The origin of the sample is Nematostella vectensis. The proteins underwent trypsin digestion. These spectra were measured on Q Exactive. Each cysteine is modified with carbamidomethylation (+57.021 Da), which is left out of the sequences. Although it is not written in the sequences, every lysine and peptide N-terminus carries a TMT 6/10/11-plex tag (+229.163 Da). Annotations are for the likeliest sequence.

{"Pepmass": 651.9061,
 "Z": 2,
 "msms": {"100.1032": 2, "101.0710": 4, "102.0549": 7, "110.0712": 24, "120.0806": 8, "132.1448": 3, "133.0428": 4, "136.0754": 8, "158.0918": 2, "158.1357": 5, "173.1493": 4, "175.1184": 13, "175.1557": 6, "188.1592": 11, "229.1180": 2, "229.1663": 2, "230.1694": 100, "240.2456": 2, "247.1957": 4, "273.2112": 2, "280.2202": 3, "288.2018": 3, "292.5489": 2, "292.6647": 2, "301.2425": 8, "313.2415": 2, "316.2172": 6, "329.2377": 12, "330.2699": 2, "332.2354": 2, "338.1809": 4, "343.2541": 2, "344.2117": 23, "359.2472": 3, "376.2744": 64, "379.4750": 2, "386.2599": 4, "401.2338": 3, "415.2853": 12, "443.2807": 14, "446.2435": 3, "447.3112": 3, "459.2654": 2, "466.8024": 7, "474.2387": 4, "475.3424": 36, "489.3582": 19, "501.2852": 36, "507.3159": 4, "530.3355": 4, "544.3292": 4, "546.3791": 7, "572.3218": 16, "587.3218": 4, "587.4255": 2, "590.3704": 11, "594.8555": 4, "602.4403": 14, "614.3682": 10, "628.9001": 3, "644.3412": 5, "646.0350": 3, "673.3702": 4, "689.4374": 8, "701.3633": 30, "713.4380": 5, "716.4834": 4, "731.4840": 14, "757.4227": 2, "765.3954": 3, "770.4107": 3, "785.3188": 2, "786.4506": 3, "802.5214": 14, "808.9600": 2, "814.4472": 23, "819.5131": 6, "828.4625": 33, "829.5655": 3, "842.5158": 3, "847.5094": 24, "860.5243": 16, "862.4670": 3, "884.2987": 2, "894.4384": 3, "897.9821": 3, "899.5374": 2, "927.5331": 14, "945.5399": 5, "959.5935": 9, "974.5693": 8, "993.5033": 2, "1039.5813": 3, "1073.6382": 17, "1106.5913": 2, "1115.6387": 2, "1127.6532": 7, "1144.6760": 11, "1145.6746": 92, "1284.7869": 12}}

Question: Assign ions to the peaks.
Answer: 230.1694 is intact tag; 376.2744 is y1; 501.2852 is b3; 475.3424 is y2; 828.4625 is b6; 927.5331 is b7; 802.5214 is y5; 329.2377 is b1; 590.3704 is y3; 614.3682 is b4; 974.5693 is y7; 301.2425 is a1; 689.4374 is y4; 713.4380 is b5; 386.2599 is b2; 359.2472 is y1-NH3; 899.5374 is y6-H2O

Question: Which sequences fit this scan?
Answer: VGDIVDVK
Posterior probability: 99%

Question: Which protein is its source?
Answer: Large ribosomal subunit protein eL21 (NEMVEDRAFT_v1g237086, A7SBD1), residues 36 to 43 (other genes whose proteins hold it: 1).